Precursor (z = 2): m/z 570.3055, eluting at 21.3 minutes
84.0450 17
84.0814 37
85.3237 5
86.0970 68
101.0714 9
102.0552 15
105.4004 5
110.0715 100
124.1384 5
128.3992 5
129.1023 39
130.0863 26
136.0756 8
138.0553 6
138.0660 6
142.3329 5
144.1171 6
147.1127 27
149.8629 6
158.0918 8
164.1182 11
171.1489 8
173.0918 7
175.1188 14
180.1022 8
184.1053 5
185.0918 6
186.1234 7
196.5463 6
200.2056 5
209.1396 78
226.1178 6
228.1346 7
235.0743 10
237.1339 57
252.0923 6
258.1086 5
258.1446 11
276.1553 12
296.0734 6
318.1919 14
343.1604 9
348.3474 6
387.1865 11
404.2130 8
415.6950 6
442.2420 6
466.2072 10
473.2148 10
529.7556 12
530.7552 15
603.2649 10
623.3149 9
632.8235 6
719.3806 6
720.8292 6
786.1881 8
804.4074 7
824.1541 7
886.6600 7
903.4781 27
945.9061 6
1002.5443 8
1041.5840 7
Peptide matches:
* HVVDATLQEK [firm]
Mods: none | Chemical formula: C49H82N14O17 | Calculated monoisotopic mass: 1138.5982 Da | Mass error: -1.6 ppm | Matched intensity: 66% | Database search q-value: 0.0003 | Protein match: Exosome component 7 (EXOSC7, A0A671XDA2) | Location: 210-219 | Measured neutral mass: 1138.596 Da
Identified fragments: {"110.0715": "Imm-H", "209.1396": "a2", "86.0970": "Imm-L/I", "237.1339": "b2", "129.1023": "y1-H2O", "84.0814": "Imm-K-NH3", "147.1127": "y1", "903.4781": "y8", "130.0863": "y1-NH3", "84.0450": "Imm-E-H2O", "102.0552": "Imm-E", "318.1919": "b3-H2O", "276.1553": "y2", "387.1865": "y3-NH3", "258.1446": "y2-H2O", "101.0714": "Imm-Q", "623.3149": "b6", "404.2130": "y3", "1002.5443": "y9", "804.4074": "y7", "173.0918": "int(AT)", "258.1086": "int(QE)"}

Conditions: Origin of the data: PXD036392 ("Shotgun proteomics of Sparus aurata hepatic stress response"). Organism: Sparus aurata. The digesting enzyme was trypsin. Mass spectrometer used: Q Exactive.